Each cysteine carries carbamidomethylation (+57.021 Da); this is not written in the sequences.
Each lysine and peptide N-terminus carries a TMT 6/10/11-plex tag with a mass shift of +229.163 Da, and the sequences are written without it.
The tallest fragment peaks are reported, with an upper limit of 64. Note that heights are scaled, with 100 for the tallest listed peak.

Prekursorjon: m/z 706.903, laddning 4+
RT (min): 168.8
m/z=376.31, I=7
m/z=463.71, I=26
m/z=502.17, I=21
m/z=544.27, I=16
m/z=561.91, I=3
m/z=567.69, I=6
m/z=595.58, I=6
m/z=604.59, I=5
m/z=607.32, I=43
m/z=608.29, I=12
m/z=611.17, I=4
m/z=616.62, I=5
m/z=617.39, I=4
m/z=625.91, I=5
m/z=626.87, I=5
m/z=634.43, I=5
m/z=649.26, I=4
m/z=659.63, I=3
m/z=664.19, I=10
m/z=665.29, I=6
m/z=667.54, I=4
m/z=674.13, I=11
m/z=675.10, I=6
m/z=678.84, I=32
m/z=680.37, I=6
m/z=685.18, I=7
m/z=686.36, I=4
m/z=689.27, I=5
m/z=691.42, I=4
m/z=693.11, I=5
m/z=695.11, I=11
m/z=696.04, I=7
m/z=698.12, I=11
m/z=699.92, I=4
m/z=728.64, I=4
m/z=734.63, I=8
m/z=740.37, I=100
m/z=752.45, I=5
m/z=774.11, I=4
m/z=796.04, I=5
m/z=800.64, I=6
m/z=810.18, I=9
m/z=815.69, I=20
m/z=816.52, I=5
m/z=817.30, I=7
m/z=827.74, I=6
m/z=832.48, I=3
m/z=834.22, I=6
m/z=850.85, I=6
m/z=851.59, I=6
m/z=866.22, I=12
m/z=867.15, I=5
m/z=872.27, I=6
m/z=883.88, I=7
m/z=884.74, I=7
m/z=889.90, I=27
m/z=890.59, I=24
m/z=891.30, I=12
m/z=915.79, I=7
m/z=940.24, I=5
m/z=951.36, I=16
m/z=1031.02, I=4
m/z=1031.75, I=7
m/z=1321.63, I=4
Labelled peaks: 376.31 is y1, 1031.75 is y5, 695.11 is y6²⁺, 810.18 is y8²⁺, 940.24 is y10²⁺, 740.37 is y13³⁺, 607.32 is b3, 832.48 is b5, 1321.63 is b9, 608.29 is b3 M+1
Top candidate: DFDPQNFLDDKGQLKK
Assignment confidence: almost certain
Mods: only the fixed ones | Calculated mass: 2823.5942 Da | Explained intensity: 31% | Bond coverage: 8 of 15 | Precursor neutral mass: 2823.583 Da | Residues the ladder does not order: D1-D3, P4-Q5, F7-L8, G12-K15

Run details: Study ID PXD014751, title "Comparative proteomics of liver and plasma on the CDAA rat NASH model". This one is from Rattus norvegicus. The sample: strain: Han Wistar (RjHan:WI); time: 12 weeks on diet; diet: CDAA and CSAA animals mixed in one TMT plex. The peptides result from digestion with trypsin. For these measurements the instrument was Orbitrap Fusion Lumos and fragmentation was done by CID. Low-resolution MS/MS; allow 0.5 m/z on fragment masses.